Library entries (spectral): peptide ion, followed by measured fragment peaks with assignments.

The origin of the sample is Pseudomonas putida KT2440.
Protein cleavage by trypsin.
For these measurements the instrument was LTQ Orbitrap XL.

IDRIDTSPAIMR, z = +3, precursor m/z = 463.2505
120.081 / 492
129.102 / 541
147.112 / 99
157.134 / 177
169.097 / 48 = int(PA)
175.086 / 50
175.118 / 325 = y1
187.143 / 44
234.145 / 312
294.170 / 668 = y5^2
299.135 / 93
306.158 / 167 = y2
335.192 / 240
419.245 / 332 = y3
445.239 / 232
490.280 / 525 = y4
587.331 / 1000 = y5
591.297 / 152
600.816 / 85
613.330 / 236 = b5
636.335 / 87
696.369 / 102 = b6-18
714.369 / 103 = b6
715.395 / 46
801.406 / 177 = b7
828.445 / 87
829.449 / 177
P(correct): 99%

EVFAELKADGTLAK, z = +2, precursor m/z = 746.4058
110.071 / 50
120.081 / 315 = immonium F
129.102 / 1000 = y1-18
136.076 / 109
147.112 / 217 = y1
175.119 / 117
201.124 / 367 = a2
210.025 / 447
218.150 / 201 = y2
229.118 / 272 = b2
489.306 / 47 = y5
632.351 / 573 = y12^2
675.369 / 173 = y7
737.398 / 564 = precursor-18^2
803.469 / 225 = y8
916.547 / 186 = y9
1003.017 / 119
1003.506 / 449 = b9
1045.591 / 115 = y10
1263.711 / 111 = y12
P(correct): 99%